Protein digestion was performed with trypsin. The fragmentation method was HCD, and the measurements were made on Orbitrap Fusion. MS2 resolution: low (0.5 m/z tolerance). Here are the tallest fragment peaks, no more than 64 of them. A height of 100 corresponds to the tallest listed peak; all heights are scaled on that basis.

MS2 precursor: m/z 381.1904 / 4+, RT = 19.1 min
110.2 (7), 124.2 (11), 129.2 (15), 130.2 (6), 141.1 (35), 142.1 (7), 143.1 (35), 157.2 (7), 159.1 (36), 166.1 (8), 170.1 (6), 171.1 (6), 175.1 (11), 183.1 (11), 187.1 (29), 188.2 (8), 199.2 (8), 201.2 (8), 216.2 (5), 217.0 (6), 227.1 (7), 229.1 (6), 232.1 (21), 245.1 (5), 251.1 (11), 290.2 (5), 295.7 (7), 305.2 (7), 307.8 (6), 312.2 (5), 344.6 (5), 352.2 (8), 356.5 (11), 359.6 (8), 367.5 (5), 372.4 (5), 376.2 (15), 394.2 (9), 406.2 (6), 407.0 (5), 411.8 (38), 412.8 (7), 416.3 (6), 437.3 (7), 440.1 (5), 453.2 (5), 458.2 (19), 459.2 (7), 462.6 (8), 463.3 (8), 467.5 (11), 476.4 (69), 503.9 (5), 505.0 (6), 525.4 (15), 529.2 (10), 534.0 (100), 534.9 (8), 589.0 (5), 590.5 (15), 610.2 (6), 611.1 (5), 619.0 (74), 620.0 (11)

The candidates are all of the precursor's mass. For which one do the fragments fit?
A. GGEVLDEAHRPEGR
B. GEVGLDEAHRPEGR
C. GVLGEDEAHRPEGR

GEVGLDEAHRPEGR, labeled B. Ion types: b and y; matched: 12 for A, 15 for B and 11 for C.

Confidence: 99%
Ion assignments:
ion	m/z
y9(2+)	534.0
y11(2+)	619.0
y8(2+)	476.4
y7(2+)	411.8
a2	159.1
b2	187.1
y2	232.1
y4	458.2
y6(2+)	376.2
y10(2+)	590.5
y1	175.1
y9(3+)	356.5
y10(3+)	394.2
y4 iso1	459.2
H immonium	110.2